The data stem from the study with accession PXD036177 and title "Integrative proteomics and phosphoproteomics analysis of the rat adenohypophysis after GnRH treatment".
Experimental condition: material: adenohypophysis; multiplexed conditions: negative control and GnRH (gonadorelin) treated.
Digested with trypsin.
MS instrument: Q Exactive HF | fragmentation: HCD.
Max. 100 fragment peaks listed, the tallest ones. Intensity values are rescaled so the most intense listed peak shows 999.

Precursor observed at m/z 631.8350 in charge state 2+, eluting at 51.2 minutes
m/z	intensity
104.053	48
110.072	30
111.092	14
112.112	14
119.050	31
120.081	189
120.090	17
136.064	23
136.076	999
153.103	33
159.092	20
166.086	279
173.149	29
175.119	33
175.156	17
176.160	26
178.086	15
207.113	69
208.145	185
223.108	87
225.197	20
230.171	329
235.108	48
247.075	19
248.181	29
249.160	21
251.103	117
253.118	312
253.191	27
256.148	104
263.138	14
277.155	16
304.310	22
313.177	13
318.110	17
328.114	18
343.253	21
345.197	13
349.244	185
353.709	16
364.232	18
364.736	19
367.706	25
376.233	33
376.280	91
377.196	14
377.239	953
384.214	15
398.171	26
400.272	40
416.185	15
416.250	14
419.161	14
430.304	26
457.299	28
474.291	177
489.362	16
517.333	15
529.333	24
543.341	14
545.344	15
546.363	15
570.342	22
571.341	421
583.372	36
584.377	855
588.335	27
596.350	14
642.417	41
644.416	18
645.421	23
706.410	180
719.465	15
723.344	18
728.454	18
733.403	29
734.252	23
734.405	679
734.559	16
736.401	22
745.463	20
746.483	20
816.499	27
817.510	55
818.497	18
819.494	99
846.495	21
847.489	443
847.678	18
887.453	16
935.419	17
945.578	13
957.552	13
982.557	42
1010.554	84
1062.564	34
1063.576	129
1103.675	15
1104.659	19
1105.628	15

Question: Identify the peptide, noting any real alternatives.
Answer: (+229.16)-GLGNYLYSF
Probability: 99%
Other candidates: n/a

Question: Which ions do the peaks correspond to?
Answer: {"y(1)": 166.086, "y(2)": 253.118, "y(3)": 416.185, "b(2)": 400.272, "b(3)": 457.299, "b(4)": 571.341, "b(5)": 734.405, "b(6)": 847.489, "b(7)": 1010.554, "y(2)-H2O": 235.108, "y(3)-H2O": 398.171, "a(5)": 706.410, "a(6)": 819.494, "a(7)": 982.557, "int(YS-CO)": 223.108, "int(YL-CO)": 249.160, "int(YS)": 251.103, "int(YL)": 277.155, "F immonium": 120.081, "Y immonium": 136.076, "whole tag": 230.171}

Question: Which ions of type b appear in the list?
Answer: b2, b3, b4, b5, b6 and b7.